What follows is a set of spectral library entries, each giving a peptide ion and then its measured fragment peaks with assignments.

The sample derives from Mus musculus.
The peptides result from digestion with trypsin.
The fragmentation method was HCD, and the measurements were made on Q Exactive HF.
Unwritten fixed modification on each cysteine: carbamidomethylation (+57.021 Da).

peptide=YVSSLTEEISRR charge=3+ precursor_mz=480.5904
110.072: 7.18
119.050: 5.46
120.081: 7.59
129.066: 4.22
129.103: 12.83
130.087: 4.43
136.076: 100.00 (immonium Y)
147.077: 3.03 (SS-CO internal)
147.113: 6.37
158.100: 9.05
159.092: 5.92
171.077: 3.48
173.129: 4.58
175.072: 4.04 (SS internal)
175.119: 22.16 (y1)
187.145: 2.82 (LT-CO internal)
190.123: 4.08
196.145: 5.15
197.129: 7.89 (LT-H2O internal)
198.088: 3.81
203.122: 16.67
209.140: 11.12
214.155: 3.13
215.140: 3.59 (LT internal)
234.145: 14.05
235.144: 46.44 (a2)
237.135: 15.27
242.150: 3.05
263.139: 4.39 (b2)
270.145: 7.26
330.693: 3.37 (y5 2+)
333.193: 6.07
349.172: 3.40
401.226: 4.93 (y3-NH3)
407.204: 6.54
425.215: 7.17
436.204: 6.89
445.739: 4.15 (y7 2+)
490.282: 2.92
502.282: 3.22 (y8 2+)
514.310: 3.34 (y4-NH3)
516.315: 3.30
520.289: 3.28
532.289: 7.48
538.299: 4.80
545.797: 4.37 (y9 2+)
549.289: 10.06
580.308: 4.54 (y10-H2O 2+)
589.313: 35.35 (y10 2+)
609.336: 2.75
638.848: 5.74 (y11 2+)
643.353: 5.69 (y5-NH3)
645.374: 3.29
652.343: 9.55
660.321: 5.65
717.408: 2.95
718.412: 5.89
729.428: 18.26
772.396: 6.56 (y6-NH3)
828.496: 2.90
830.440: 3.36
873.444: 9.95 (y7-NH3)
890.469: 3.37 (y7)
1021.516: 4.71
Conf.: high, 99%

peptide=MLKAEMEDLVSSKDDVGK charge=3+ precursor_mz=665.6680
110.072: 18.19
120.081: 14.17
129.066: 5.29
129.099: 3.62
129.103: 100.00 (y1-H2O)
130.087: 11.15 (y1-NH3)
136.076: 8.33
141.102: 4.52
147.113: 16.17 (y1)
155.082: 4.04
157.097: 4.83
172.116: 11.25
173.092: 8.17
175.119: 10.43
183.113: 3.87
185.093: 6.75
185.165: 3.66
186.124: 12.66 (y2-H2O)
187.072: 3.79
200.140: 3.71
201.087: 7.57
201.124: 6.70
204.134: 16.47 (y2)
210.237: 4.96
213.087: 5.63
216.135: 3.63
217.137: 20.29 (a2)
223.156: 5.13
226.119: 3.62
232.141: 8.82
242.187: 4.50
244.093: 4.38
244.129: 4.58
244.166: 4.12
245.077: 5.51
258.145: 4.59
296.124: 3.57
303.203: 15.41 (y3)
303.303: 3.59
303.314: 3.51
314.135: 4.57
314.171: 3.55
327.130: 4.79
329.182: 3.59 (KAE internal)
376.118: 3.63 (MED internal)
390.214: 3.67
418.230: 4.95 (y4)
444.265: 5.55 (b4)
529.347: 3.87
533.259: 6.04 (y5)
620.282: 5.08
631.396: 3.65
632.287: 5.44
704.293: 6.23
744.437: 6.36
745.441: 11.98
748.386: 5.74 (y7)
757.341: 5.11
835.418: 24.57 (y8)
857.516: 5.92
858.525: 17.59
934.487: 6.91 (y9)
948.416: 7.91 (b8)
986.622: 3.53
Conf.: high, 99%